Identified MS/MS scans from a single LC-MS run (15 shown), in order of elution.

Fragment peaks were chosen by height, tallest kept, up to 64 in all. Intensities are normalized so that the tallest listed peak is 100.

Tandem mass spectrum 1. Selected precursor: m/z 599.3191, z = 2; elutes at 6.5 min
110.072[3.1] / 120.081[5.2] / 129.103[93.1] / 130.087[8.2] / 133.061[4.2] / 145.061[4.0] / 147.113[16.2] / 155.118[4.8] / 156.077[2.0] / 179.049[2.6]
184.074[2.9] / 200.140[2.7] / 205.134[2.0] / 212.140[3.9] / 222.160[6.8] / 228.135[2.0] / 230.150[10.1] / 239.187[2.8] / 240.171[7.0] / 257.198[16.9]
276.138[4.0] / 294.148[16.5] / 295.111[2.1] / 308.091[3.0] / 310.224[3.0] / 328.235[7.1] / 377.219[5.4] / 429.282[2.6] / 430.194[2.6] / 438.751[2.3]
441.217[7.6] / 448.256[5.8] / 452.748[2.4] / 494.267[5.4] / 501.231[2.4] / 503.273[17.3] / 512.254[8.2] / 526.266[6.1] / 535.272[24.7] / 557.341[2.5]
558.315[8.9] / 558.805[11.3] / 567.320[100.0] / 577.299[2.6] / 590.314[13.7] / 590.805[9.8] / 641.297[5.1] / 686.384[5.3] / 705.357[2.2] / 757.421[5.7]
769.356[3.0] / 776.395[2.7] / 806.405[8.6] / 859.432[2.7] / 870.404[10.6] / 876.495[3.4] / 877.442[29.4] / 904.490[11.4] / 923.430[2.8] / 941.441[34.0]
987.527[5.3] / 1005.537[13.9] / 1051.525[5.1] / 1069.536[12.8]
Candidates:
#1 KKATQEAFM[Oxidation]K [confident]
Annotation: precursor-CH4SO(2+) = 567.32 | y1-H2O = 129.10 | y8 = 941.44 | y8-CH4SO = 877.44 | y9(2+) = 535.27 | y9-CH4SO(2+) = 503.27 | b2 = 257.20 | y2 = 294.15 | y1 = 147.11 | y9-CH4SO = 1005.54 | precursor-H2O(2+) = 590.31 | y9 = 1069.54 | b8 = 904.49 | y7 = 870.40 | y2-CH4SO = 230.15 | precursor-NH3(2+) = 590.81 | y7-CH4SO = 806.41 | y4 = 512.25 | y1-NH3 = 130.09 | y3 = 441.22 | b3 = 328.24 | b2-NH3 = 240.17 | b9(2+) = 526.27 | y4-CH4SO = 448.26 | b7 = 757.42 | y3-CH4SO = 377.22 | b9-CH4SO = 987.53 | b6 = 686.38 | immonium F = 120.08 | b9 = 1051.53 | y5 = 641.30 | y2-H2O = 276.14 | a8 = 876.50 | y6 = 769.36 | b3-H2O = 310.22 | y8-H2O = 923.43 | b2-H2O = 239.19 | y5-CH4SO = 577.30 | internal ATQE = 430.19 | b4 = 429.28 | b5 = 557.34 | b8(2+) = 452.75 | y6-CH4SO = 705.36

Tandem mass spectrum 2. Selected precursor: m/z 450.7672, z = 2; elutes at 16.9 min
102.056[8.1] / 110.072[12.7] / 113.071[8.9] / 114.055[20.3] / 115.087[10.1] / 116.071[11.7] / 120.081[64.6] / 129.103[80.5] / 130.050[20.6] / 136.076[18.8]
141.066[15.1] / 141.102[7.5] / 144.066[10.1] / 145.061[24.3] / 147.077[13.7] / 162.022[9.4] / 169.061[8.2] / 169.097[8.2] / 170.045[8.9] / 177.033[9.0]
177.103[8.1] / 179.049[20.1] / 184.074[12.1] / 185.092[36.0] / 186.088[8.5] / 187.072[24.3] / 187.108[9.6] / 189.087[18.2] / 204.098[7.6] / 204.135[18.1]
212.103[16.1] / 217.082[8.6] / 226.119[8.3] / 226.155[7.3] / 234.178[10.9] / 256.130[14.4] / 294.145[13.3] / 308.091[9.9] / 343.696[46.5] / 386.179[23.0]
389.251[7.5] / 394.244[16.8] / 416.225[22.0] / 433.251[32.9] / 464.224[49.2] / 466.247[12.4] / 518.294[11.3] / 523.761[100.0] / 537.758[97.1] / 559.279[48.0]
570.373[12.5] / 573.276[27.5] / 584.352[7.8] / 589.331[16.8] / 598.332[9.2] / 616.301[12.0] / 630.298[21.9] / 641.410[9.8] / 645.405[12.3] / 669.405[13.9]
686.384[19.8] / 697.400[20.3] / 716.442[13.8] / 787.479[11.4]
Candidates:
#1 [Acetyl]-AAAVRSVKG [probable]
Annotation: b2 = 185.09 | b1 = 114.06 | b7 = 697.40 | y2 = 204.14 | y8(2+) = 394.24 | b3 = 256.13 | a7 = 669.41 | y7 = 716.44 | y6 = 645.41 | y8 = 787.48 | y2-NH3 = 187.11 | b6 = 598.33

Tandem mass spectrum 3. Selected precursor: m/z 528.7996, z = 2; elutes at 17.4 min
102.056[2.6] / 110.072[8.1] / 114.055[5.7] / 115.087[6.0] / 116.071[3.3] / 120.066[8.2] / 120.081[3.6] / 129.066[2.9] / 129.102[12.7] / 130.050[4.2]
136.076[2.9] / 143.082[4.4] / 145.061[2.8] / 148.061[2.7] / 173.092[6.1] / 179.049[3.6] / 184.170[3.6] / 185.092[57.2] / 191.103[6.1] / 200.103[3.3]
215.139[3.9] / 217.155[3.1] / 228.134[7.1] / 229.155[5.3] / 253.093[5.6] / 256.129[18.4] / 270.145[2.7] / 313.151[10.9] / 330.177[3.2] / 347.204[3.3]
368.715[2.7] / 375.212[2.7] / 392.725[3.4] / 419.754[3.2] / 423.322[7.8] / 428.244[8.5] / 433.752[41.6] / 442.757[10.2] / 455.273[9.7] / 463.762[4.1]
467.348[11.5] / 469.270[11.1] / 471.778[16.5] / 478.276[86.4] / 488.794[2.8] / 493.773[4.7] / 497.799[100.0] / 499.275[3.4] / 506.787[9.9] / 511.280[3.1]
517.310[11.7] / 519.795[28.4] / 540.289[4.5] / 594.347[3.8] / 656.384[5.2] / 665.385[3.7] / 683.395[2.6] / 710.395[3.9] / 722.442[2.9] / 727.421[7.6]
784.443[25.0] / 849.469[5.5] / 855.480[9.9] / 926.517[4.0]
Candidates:
#1 [Acetyl]-AAAGARGLRAT [confident]
Annotation: b2 = 185.09 | b9(2+) = 433.75 | precursor-H2O(2+) = 519.80 | y8-NH3 = 784.44 | b3 = 256.13 | y5 = 517.31 | b10(2+) = 469.27 | b4 = 313.15 | y9-NH3 = 855.48 | y9-NH3(2+) = 428.24 | y1 = 120.07 | y7-NH3 = 727.42 | a3 = 228.13 | y2 = 191.10 | y2-H2O = 173.09 | internal AA-CO = 115.09 | b1 = 114.06 | b9-NH3 = 849.47 | y6-NH3 = 656.38 | b6 = 540.29 | internal AA = 143.08 | y10-NH3(2+) = 463.76 | y10-NH3 = 926.52 | b8 = 710.40 | y8-NH3(2+) = 392.73 | y3 = 347.20 | internal AAG = 200.10 | y3-NH3 = 330.18 | internal AG = 129.07 | y1-H2O = 102.06

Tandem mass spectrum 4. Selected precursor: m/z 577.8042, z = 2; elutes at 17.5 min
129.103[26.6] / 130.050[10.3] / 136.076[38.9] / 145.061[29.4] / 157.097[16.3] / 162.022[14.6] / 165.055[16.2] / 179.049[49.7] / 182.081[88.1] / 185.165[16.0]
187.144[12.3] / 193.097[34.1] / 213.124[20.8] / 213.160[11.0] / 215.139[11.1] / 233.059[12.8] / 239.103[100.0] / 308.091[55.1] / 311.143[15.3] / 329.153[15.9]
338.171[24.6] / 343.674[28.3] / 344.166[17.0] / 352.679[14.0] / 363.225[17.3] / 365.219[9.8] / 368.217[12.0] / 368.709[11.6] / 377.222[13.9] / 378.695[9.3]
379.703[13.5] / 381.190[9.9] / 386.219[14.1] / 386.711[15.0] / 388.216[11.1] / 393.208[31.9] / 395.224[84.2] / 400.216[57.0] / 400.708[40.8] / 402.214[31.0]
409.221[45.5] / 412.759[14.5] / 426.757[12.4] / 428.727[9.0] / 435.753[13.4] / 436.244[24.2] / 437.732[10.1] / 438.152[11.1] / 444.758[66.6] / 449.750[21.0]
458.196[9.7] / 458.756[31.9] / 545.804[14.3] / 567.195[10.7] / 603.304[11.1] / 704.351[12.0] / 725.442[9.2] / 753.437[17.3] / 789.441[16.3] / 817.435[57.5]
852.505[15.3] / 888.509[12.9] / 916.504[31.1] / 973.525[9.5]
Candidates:
#1 RKGM[Oxidation]NTLVGY [confident]
Annotation: y2 = 239.10 | y1 = 182.08 | b7 = 817.44 | b7-H2O(2+) = 400.22 | b7(2+) = 409.22 | b7-NH3(2+) = 400.71 | immonium Y = 136.08 | b8(2+) = 458.76 | b8 = 916.50 | b6-H2O(2+) = 343.67 | internal VG-CO = 129.10 | y3 = 338.17 | b8-H2O(2+) = 449.75 | b7-CH4SO = 753.44 | b6-NH3(2+) = 344.17 | a7 = 789.44 | internal VG = 157.10 | internal LV-CO = 185.17 | b8-CH4SO = 852.51 | precursor-CH4SO(2+) = 545.80 | b6(2+) = 352.68 | a8 = 888.51 | internal TL-CO = 187.14 | b6 = 704.35 | b5 = 603.30 | internal TL = 215.14 | internal LV = 213.16 | b9 = 973.53

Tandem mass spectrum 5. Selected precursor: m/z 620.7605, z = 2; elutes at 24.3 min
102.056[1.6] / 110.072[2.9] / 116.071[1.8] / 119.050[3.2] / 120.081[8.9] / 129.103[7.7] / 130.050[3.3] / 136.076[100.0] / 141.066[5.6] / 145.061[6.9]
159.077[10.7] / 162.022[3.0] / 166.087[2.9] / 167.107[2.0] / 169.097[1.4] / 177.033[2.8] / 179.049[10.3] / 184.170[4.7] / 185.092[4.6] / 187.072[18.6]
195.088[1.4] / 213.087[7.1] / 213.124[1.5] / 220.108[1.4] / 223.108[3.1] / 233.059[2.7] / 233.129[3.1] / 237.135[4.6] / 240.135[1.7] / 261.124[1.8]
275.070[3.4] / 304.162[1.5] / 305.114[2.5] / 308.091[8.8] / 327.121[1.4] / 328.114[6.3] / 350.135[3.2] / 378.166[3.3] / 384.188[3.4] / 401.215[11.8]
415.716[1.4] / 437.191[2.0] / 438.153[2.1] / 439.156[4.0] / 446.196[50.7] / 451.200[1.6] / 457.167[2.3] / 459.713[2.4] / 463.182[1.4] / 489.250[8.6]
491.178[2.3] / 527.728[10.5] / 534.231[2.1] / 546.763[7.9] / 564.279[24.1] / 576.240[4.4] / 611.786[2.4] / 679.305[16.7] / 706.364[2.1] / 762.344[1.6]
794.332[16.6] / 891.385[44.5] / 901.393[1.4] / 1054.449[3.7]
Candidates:
#1 GEYPDDYPRE [confident]
Annotation: immonium Y = 136.08 | y7(2+) = 446.20 | y7 = 891.39 | y4 = 564.28 | b2 = 187.07 | y5 = 679.31 | y6 = 794.33 | y3 = 401.22 | a2 = 159.08 | y8(2+) = 527.73 | internal PD = 213.09 | internal PDD = 328.11 | internal PD-CO = 185.09 | y8 = 1054.45 | y3-NH3 = 384.19 | y1-H2O = 130.05 | b3 = 350.14 | internal YP-CO = 233.13 | internal YPDD = 491.18 | y7-H2O(2+) = 437.19 | internal YP = 261.12 | immonium E = 102.06 | y2 = 304.16

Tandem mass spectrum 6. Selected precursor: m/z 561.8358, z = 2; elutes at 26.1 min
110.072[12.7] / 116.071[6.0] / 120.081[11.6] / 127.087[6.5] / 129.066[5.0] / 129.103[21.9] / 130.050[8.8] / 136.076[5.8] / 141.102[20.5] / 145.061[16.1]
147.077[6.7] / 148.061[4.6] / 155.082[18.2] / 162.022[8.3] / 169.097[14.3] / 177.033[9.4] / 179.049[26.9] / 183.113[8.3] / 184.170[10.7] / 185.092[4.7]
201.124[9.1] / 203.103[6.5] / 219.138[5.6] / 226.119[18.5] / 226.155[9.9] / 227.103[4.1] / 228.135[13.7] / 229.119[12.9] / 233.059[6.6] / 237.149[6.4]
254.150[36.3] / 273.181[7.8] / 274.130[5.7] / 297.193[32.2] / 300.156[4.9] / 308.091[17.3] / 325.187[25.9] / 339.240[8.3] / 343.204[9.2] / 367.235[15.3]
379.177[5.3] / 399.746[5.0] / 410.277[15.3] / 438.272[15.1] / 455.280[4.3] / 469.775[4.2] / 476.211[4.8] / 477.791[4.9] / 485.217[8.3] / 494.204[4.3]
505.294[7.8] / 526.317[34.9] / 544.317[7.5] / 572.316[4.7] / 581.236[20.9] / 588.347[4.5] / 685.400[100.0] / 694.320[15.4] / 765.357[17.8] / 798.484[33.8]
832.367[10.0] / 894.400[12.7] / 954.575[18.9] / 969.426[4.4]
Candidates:
#1 APGVLPGKRDL [confident]
Annotation: y6 = 685.40 | internal PGV = 254.15 | y10(2+) = 526.32 | y7 = 798.48 | a4 = 297.19 | b4 = 325.19 | a2 = 141.10 | y9 = 954.58 | b3 = 226.12 | a5 = 410.28 | internal PGVL = 367.24 | b5 = 438.27 | b2 = 169.10 | y2-H2O = 229.12 | y6(2+) = 343.20 | y7(2+) = 399.75 | y9(2+) = 477.79 | y5 = 588.35

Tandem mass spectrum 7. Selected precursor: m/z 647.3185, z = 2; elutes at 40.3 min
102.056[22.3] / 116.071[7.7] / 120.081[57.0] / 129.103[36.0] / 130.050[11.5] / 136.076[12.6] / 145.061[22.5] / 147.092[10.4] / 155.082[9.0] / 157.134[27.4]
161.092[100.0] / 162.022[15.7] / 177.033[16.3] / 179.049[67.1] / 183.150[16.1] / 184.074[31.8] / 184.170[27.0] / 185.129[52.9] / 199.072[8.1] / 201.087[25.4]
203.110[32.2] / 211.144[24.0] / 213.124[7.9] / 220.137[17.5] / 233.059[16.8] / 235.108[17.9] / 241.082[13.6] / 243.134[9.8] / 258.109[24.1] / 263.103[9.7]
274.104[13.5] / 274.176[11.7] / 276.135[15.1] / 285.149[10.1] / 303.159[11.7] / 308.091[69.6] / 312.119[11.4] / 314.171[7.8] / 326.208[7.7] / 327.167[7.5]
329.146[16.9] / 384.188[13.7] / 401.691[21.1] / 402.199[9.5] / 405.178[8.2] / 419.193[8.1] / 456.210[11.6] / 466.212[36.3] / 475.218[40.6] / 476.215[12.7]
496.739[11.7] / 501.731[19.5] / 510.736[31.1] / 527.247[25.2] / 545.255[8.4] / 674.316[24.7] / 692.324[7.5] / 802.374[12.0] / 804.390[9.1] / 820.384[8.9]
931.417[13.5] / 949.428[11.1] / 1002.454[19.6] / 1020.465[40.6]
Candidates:
#1 ESKEAFQEALAA [confident]
Annotation: y2 = 161.09 | immonium F = 120.08 | internal AL = 185.13 | b8(2+) = 475.22 | b9 = 1020.47 | b8-H2O(2+) = 466.21 | b9(2+) = 510.74 | internal AL-CO = 157.13 | internal EA = 201.09 | b5-H2O = 527.25 | b6-H2O = 674.32 | internal QE = 258.11 | a1 = 102.06 | b7-H2O(2+) = 401.69 | b9-H2O = 1002.45 | b9-H2O(2+) = 501.73 | internal QEA = 329.15 | internal FQ = 276.14 | b8-H2O = 931.42 | internal EAFQ = 476.22 | b7-H2O = 802.37 | y3 = 274.18 | b4-H2O = 456.21 | b8 = 949.43 | b7 = 820.38 | b5 = 545.26 | internal FQE = 405.18 | b2-H2O = 199.07 | internal EAL = 314.17 | b3-H2O = 327.17 | b6 = 692.32

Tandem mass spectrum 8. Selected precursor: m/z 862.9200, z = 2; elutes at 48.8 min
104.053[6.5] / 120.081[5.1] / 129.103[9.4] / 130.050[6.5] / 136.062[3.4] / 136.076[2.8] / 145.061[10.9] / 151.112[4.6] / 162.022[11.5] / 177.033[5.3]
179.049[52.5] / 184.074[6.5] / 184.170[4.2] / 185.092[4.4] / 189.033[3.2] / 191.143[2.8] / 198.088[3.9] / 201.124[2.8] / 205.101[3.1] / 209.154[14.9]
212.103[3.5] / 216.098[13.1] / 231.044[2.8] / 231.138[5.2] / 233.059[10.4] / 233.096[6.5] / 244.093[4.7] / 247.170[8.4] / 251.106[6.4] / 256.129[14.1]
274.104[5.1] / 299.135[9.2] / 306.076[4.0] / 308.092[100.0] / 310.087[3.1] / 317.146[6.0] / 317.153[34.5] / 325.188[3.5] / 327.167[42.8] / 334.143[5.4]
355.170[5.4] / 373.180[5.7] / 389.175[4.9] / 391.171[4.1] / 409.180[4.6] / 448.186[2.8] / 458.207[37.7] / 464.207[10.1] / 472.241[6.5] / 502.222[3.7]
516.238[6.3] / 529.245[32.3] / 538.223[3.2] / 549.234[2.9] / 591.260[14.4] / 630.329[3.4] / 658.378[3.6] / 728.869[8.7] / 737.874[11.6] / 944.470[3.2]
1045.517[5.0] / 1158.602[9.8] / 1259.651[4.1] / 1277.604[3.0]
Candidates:
#1 KSVTELNGDTITNTMT [probable]
Annotation: b14(2+) = 737.87 | b11 = 1158.60 | b14-H2O(2+) = 728.87 | immonium M = 104.05 | y2-H2O = 233.10 | y2 = 251.11 | y3-H2O = 334.14 | b10 = 1045.52 | b12 = 1259.65 | b6 = 658.38 | b12(2+) = 630.33 | b9 = 944.47 | y5-H2O = 549.23 | y4-H2O = 448.19

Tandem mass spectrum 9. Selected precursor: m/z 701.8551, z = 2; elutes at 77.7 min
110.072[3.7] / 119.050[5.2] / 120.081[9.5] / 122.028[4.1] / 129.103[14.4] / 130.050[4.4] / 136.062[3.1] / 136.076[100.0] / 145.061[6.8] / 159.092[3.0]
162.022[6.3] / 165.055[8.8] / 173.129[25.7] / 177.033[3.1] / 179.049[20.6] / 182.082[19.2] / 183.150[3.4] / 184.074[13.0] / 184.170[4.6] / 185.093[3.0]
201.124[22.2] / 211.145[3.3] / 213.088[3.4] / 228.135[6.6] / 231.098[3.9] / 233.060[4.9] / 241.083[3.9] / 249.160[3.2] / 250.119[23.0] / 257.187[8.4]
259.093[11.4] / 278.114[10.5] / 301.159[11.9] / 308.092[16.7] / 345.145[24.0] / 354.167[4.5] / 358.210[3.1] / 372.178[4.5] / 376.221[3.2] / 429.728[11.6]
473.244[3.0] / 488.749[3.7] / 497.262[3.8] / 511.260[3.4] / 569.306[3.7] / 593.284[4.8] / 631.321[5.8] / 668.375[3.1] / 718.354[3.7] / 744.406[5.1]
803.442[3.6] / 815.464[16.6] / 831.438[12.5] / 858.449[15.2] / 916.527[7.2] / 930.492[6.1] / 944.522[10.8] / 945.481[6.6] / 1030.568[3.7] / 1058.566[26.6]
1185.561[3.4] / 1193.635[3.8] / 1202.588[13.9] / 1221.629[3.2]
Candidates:
#1 ISPDRVYINYY [confident]
Annotation: immonium Y = 136.08 | b9 = 1058.57 | a2 = 173.13 | y2 = 345.15 | internal NY-CO = 250.12 | b2 = 201.12 | y1 = 182.08 | y9 = 1202.59 | b7 = 831.44 | b8 = 944.52 | internal NY = 278.11 | a8 = 916.53 | internal IN = 228.14 | internal PDRVY = 631.32 | internal PDRVYI = 744.41 | y9-NH3(2+) = 593.28 | a10 = 1193.64 | b5 = 569.31 | a9 = 1030.57 | a7 = 803.44 | y9-NH3 = 1185.56 | internal PD = 213.09 | internal VYI = 376.22 | b10 = 1221.63 | b6 = 668.38 | internal SP = 185.09

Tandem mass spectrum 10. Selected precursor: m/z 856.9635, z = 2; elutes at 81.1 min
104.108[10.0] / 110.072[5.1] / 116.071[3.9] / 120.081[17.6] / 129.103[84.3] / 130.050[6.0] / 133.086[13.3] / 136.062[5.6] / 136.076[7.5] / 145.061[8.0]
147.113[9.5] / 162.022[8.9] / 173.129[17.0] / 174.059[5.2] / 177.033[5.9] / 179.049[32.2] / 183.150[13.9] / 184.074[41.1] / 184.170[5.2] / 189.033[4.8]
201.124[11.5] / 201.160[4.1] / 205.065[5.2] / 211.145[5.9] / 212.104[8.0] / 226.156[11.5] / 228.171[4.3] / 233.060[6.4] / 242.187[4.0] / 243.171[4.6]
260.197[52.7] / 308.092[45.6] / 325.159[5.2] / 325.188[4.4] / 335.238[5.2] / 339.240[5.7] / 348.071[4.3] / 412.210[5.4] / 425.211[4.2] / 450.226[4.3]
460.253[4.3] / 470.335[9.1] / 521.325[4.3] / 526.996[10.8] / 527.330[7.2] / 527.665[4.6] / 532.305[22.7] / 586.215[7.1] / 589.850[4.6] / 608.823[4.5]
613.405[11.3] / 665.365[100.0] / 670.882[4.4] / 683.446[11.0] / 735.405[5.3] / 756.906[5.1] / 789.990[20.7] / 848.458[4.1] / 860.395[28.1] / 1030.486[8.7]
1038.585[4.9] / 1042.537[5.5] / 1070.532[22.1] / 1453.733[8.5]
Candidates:
#1 TVGDVNTDRPGLLDLK [probable]
Annotation: y1-H2O = 129.10 | y2 = 260.20 | a2 = 173.13 | b2 = 201.12 | y1 = 147.11 | b14 = 1453.73 | y14(2+) = 756.91 | y2-NH3 = 243.17 | y12(2+) = 670.88 | precursor-NH3(2+) = 848.46 | y2-H2O = 242.19

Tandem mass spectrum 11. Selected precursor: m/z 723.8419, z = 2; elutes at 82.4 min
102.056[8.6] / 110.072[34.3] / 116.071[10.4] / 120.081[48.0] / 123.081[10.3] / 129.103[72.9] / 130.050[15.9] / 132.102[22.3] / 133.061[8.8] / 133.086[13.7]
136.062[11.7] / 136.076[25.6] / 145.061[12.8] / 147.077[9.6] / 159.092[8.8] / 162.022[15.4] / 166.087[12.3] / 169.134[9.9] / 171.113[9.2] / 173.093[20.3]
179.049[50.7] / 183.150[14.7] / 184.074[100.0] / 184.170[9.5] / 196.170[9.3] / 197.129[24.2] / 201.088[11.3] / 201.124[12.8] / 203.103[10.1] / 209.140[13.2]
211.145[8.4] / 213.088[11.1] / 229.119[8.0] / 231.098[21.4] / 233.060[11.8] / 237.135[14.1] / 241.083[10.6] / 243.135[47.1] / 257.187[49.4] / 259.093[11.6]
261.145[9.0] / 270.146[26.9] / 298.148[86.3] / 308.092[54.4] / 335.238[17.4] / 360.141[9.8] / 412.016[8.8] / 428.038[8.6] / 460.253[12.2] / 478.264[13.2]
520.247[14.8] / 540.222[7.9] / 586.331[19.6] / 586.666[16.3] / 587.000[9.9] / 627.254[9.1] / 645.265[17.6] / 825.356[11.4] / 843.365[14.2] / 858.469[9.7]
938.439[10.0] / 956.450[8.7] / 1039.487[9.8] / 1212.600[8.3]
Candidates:
#1 DGHTFSPTLTEEL [probable]
Annotation: immonium F = 120.08 | y2-H2O = 243.14 | immonium H = 110.07 | y1 = 132.10 | b6 = 645.27 | b10-H2O(2+) = 520.25 | b8 = 843.37 | a2 = 145.06 | b8-H2O = 825.36 | b9-H2O = 938.44 | b10-H2O = 1039.49 | internal TEE = 360.14 | b6-H2O = 627.25 | y2 = 261.15 | b9 = 956.45 | immonium E = 102.06 | b5-H2O = 540.22

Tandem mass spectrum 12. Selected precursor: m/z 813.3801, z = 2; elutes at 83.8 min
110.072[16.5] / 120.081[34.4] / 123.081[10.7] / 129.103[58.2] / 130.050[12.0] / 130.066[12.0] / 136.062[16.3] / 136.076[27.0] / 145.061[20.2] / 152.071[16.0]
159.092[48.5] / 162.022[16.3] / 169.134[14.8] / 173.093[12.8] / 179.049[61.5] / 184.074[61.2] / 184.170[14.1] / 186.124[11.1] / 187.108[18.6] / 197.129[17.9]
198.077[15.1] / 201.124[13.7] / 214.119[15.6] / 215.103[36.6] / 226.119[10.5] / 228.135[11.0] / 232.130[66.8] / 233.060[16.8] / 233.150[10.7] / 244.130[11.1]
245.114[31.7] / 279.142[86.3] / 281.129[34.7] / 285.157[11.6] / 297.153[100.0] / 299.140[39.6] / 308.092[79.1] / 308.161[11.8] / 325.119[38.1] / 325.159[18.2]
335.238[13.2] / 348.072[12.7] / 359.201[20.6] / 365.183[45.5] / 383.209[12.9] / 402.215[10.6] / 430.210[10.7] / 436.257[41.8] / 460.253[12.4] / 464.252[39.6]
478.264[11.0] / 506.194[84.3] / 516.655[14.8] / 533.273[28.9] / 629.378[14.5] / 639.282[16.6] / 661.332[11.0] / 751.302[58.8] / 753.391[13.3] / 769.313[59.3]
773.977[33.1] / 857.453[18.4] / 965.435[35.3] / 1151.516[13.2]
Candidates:
#1 GEHGDSSVPVWSGVNV [probable]
Annotation: y2 = 232.13 | b8 = 769.31 | b8-H2O = 751.30 | immonium W = 159.09 | y2-NH3 = 215.10 | b10 = 965.44 | y8 = 857.45 | b13-H2O(2+) = 639.28 | immonium H = 110.07 | y2-H2O = 214.12 | b11 = 1151.52 | internal PVW = 383.21 | internal SGV = 244.13 | y6 = 661.33 | internal VWSG = 430.21 | internal SGV-H2O = 226.12

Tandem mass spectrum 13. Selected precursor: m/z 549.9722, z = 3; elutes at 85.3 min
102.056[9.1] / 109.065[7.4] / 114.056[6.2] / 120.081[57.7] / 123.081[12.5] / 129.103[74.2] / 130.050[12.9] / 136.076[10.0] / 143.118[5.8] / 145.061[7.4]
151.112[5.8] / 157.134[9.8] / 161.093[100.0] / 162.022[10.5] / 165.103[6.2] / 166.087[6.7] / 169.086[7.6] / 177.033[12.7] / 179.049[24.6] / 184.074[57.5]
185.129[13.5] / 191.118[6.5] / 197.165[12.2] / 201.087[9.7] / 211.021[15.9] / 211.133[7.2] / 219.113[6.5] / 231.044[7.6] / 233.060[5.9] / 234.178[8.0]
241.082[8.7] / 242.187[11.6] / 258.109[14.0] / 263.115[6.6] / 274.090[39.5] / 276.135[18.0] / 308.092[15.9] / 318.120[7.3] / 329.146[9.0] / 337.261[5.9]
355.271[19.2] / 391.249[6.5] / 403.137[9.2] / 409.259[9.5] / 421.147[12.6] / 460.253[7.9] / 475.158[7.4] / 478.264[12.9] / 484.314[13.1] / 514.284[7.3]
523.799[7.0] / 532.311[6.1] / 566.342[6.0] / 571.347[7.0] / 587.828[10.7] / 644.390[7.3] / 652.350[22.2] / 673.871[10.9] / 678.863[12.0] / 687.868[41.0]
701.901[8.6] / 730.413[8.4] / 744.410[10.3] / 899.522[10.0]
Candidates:
#1 KLIESKEAFQEALAA [confident]
Annotation: y2 = 161.09 | immonium F = 120.08 | b12(2+) = 687.87 | b11(2+) = 652.35 | b3 = 355.27 | b4 = 484.31 | b12-H2O(2+) = 678.86 | b2 = 242.19 | b10(2+) = 587.83 | b13(2+) = 744.41 | b8 = 899.52 | immonium E = 102.06 | internal QEA = 329.15 | b9(2+) = 523.80 | b5 = 571.35 | b3-H2O = 337.26

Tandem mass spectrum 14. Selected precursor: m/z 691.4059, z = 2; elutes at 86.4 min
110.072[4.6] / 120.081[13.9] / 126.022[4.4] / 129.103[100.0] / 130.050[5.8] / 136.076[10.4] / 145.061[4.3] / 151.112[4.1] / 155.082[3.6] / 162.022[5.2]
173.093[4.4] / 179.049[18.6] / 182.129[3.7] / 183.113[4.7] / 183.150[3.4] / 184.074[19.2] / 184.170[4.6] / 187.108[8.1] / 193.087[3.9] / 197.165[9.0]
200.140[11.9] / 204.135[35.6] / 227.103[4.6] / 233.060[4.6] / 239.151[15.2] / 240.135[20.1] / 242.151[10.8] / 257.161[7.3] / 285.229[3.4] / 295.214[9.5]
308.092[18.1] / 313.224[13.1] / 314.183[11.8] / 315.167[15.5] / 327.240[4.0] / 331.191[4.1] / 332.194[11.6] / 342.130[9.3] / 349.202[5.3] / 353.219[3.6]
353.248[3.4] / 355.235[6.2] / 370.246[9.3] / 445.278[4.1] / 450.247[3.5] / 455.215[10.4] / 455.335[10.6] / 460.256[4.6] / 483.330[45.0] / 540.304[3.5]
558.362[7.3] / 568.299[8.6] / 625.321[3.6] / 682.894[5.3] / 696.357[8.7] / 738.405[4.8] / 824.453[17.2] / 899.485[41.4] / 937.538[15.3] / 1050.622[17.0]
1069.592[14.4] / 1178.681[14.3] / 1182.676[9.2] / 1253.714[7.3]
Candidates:
#1 KAIGLPEDLIQKG [confident]
Annotation: b5 = 483.33 | y8 = 899.49 | y2 = 204.14 | b8 = 824.45 | b10 = 1050.62 | y3-NH3 = 315.17 | b9 = 937.54 | y10 = 1069.59 | b11 = 1178.68 | b3 = 313.22 | b2 = 200.14 | y3-H2O = 314.18 | y3 = 332.19 | internal IQ = 242.15 | a5 = 455.34 | internal LPED = 455.22 | b3-H2O = 295.21 | b4 = 370.25 | internal PED = 342.13 | y11 = 1182.68 | internal PEDLIQ = 696.36 | internal PEDLI = 568.30 | y2-NH3 = 187.11 | internal QK = 257.16 | y12 = 1253.71 | y5 = 558.36 | internal LIQ = 355.24 | precursor-NH3(2+) = 682.89 | b2-NH3 = 183.11 | internal PE = 227.10 | y4 = 445.28 | b2-H2O = 182.13 | b4-NH3 = 353.22 | y8(2+) = 450.25 | a3 = 285.23

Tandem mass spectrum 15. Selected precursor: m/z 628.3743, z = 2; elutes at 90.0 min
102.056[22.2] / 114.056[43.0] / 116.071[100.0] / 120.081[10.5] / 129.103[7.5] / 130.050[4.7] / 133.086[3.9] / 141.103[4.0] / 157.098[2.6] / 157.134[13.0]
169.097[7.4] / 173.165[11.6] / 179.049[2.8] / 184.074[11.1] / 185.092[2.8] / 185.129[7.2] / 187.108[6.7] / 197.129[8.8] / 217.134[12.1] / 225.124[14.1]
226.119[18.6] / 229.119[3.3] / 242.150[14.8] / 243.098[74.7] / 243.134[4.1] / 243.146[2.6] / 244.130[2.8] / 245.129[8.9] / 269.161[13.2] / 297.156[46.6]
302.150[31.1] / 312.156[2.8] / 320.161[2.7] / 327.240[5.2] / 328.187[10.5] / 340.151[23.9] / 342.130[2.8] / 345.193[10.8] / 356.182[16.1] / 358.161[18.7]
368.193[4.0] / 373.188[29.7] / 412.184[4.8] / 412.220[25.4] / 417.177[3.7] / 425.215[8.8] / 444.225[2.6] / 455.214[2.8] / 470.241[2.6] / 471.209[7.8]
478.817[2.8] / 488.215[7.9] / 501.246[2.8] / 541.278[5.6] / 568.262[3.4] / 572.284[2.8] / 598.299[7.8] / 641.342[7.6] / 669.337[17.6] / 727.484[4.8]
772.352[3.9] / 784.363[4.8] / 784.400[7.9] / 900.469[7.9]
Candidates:
#1 SPDTKNLLVRL [probable]
Annotation: y6 = 727.48 | y8(2+) = 478.82 | b2 = 185.09 | a2 = 157.10

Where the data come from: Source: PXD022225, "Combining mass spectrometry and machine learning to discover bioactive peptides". Species sampled: Mus musculus. Heat-stabilized tissue extracted with 0.5% acetic acid or 6 M urea, 10 kDa MWCO filtration, C8 StageTips, no reduction/alkylation; nano-LC C18 160 min gradient on Q Exactive/QE HF, top6 HCD DDA. Prep note: protease digestion skipped. Note that fragmentation was by HCD.